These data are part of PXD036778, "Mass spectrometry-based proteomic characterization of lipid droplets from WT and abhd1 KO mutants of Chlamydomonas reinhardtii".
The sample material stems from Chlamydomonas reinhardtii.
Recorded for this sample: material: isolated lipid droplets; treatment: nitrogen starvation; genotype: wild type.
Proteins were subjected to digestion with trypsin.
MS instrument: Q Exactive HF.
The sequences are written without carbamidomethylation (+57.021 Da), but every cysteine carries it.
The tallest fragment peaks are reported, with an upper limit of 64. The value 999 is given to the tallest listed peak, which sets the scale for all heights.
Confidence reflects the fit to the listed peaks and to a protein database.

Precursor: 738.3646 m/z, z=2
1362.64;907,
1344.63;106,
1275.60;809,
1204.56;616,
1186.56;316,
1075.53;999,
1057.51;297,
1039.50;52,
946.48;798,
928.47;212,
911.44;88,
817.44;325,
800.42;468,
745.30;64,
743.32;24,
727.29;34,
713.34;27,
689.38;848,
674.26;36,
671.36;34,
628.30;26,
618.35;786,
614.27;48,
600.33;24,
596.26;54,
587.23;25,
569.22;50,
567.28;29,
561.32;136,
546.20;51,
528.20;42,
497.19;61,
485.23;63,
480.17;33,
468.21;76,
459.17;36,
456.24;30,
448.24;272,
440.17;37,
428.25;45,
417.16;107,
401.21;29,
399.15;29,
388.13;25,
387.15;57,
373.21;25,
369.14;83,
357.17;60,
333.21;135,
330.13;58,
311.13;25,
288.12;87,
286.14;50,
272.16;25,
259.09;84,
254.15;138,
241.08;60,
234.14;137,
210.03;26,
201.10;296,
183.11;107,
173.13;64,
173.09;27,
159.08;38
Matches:
1. ISAEEEQAGLDVSK 99%
Backbone bonds with an ion: 12 of 13; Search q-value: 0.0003; Measured neutral mass: 1474.715 Da; Order not fixed by the main ion series: S13-K14
Fragment ions:
- internal SA, 159.08
- a(2), 173.13
- b(2)-H2O, 183.11
- y(2), 234.14
- internal EE-H2O, 241.08
- b(3)-H2O, 254.15
- internal EE, 259.09
- b(3), 272.16
- internal GLD, 286.14
- internal SAE, 288.12
- internal AEE, 330.13
- y(3), 333.21
- internal AGLD, 357.17
- internal EEQ-H2O, 369.14
- internal EEQ, 387.15
- b(4), 401.21
- internal SAEE, 417.16
- y(4), 448.24
- internal AEEE, 459.17
- y(5), 561.32
- y(6)-H2O, 600.33
- y(6), 618.35
- y(7), 689.38
- y(8)-NH3, 800.42
- y(8), 817.44
- y(9)-H2O, 928.47
- y(9), 946.48
- y(10)-H2O, 1057.51
- y(10), 1075.53
- y(11)-H2O, 1186.56
- y(11), 1204.56
- y(12), 1275.60
- y(13)-H2O, 1344.63
- y(13), 1362.64